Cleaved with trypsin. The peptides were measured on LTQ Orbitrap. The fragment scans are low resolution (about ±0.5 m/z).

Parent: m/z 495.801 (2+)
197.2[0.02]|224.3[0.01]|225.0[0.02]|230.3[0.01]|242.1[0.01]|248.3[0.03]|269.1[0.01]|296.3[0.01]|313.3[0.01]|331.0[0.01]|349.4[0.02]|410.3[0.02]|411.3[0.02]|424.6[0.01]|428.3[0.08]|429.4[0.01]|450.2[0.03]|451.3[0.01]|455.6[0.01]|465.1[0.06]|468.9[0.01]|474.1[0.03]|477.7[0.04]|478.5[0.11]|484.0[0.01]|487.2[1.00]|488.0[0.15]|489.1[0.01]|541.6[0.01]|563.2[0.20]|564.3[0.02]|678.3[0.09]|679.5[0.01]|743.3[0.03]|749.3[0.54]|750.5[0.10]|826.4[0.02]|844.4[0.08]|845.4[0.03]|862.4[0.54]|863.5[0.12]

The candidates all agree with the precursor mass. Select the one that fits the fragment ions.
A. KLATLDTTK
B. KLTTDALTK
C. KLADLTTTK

C, sequence KLADLTTTK.

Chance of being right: 99%
Peaks accounted for:
| m/z | ion |
|---|---|
| 248.3 | y2 |
| 450.2 | y4 |
| 563.2 | y5 |
| 678.3 | y6 |
| 749.3 | y7 |
| 862.4 | y8 |
| 428.3 | b4 |
| 743.3 | b7 |
| 225.0 | b2-NH3 |
| 487.2 | prec-H2O++ |
| 429.4 | b4 isotope |
| 451.3 | y4 isotope |
| 564.3 | y5 isotope |
| 750.5 | y7 isotope |
| 863.5 | y8 isotope |